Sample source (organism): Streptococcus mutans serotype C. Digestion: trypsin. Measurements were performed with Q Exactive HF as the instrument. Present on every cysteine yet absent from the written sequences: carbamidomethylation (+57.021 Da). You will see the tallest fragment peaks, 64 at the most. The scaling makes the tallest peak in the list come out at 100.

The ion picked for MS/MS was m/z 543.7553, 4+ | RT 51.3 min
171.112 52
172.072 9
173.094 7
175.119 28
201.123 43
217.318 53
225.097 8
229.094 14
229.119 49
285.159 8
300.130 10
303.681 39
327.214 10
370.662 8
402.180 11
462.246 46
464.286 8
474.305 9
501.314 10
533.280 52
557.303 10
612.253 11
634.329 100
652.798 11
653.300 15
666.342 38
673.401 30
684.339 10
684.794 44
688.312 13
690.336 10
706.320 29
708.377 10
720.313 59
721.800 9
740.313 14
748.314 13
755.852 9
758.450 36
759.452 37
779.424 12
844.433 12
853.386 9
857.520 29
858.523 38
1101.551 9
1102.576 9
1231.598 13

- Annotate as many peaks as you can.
  175.119 → y1
229.119 → b4-NH3++
327.214 → b3
462.246 → y3
533.280 → y4
634.329 → y5
684.339 → y11++
684.794 → b11++
720.313 → b12++

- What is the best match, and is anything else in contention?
  RGLM[+15.9949]TDDDRYEAVTATWR (high)

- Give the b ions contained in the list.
  b3, b11 and b12.

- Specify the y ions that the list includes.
  y1, y3, y4, y5 and y11.